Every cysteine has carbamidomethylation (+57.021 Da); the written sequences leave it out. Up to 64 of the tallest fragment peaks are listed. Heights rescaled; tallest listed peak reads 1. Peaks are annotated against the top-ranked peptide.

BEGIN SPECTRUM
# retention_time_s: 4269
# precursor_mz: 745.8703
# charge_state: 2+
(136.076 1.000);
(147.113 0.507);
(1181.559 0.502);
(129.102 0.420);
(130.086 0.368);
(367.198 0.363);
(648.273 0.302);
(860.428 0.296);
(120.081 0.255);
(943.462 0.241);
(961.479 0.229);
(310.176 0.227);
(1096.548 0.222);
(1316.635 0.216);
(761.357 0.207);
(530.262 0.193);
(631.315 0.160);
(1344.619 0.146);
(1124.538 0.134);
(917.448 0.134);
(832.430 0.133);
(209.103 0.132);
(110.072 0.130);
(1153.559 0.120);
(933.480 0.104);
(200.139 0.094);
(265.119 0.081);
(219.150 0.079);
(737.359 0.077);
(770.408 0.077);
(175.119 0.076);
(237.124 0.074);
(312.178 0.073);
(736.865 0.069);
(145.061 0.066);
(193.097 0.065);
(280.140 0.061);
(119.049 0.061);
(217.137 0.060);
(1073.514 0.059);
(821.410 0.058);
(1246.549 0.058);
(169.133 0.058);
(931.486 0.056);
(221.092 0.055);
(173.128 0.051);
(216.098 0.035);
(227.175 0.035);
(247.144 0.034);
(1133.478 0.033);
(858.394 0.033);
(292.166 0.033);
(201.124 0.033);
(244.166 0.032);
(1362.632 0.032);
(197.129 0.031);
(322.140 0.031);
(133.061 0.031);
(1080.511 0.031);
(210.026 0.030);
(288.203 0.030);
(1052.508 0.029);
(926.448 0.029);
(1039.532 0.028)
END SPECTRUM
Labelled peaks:
* 147.113 = y1
* 310.176 = y2
* 367.198 = y3
* 530.262 = y4
* 631.315 = y5
* 1073.514 = y9
* 648.273 = b6
* 761.357 = b7
* 860.428 = b8
* 961.479 = b9
* 1124.538 = b10
* 1181.559 = b11
* 1344.619 = b12
* 129.102 = y1-H2O
* 130.086 = y1-NH3
* 292.166 = y2-H2O
* 943.462 = b9-H2O
* 832.430 = a8
* 933.480 = a9
* 1096.548 = a10
* 1153.559 = a11
* 1316.635 = a12
* 736.865 = precursor-H2O 2+
* 737.359 = precursor-NH3 2+
* 173.128 = int VT-CO
* 193.097 = int YG-CO
* 201.124 = int VT
* 221.092 = int YG
* 237.124 = int TY-CO
* 265.119 = int TY
* 322.140 = int TYG
* 120.081 = F immonium
* 136.076 = Y immonium
Sequence: FGGRDDLVTYGYK
Estimated confidence: 99%
Mods: none; Chemical formula: C68H99N17O21; Calculated mass: 1489.7201 Da; Error: +4.0 ppm; Matched intensity: 80%; Backbone bonds with an ion: 8 of 12; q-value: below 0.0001; From protein: Uncharacterized protein (MEDL_47722, A0A8S3TN38); Protein's organism: Mytilus edulis; Observed mass: 1489.726 Da; Order taken from the database: F1-R4

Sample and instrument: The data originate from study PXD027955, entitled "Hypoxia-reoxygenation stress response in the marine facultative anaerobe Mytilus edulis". The material is from Mytilus edulis. Recorded for this sample: material: digestive gland mitochondria; extract: phosphoprotein enrichment; treatment: normoxic control. Cleaved with trypsin. Note that the instrument was Q Exactive.